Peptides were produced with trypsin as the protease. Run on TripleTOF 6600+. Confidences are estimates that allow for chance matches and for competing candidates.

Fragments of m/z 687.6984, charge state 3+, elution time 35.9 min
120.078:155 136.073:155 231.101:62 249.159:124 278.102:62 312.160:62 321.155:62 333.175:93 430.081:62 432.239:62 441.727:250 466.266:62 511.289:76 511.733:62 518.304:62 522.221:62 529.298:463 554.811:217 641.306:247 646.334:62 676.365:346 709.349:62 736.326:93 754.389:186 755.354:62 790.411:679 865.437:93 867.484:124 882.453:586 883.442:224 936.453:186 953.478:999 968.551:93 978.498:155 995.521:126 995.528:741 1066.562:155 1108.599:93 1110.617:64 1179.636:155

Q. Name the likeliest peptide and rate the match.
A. FNHEILQLLYNFPVDAK [0.99]

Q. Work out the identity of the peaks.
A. 120.078: immonium F | 136.073: immonium Y | 321.155: b5++ | 333.175: y3+ | 432.239: y4+ | 441.727: b7++ | 511.289: y5-H2O+ | 529.298: y5+ | 554.811: b9++ | 641.306: b5+ | 676.365: y6+ | 754.389: b6+ | 790.411: y7+ | 882.453: b7+ | 936.453: y8-NH3+ | 953.478: y8+ | 978.498: b8-NH3+ | 995.528: b8+ | 1066.562: y9+ | 1108.599: b9+ | 1179.636: y10+

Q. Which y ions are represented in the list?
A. y3, y4, y5, y6, y7, y8, y9 and y10.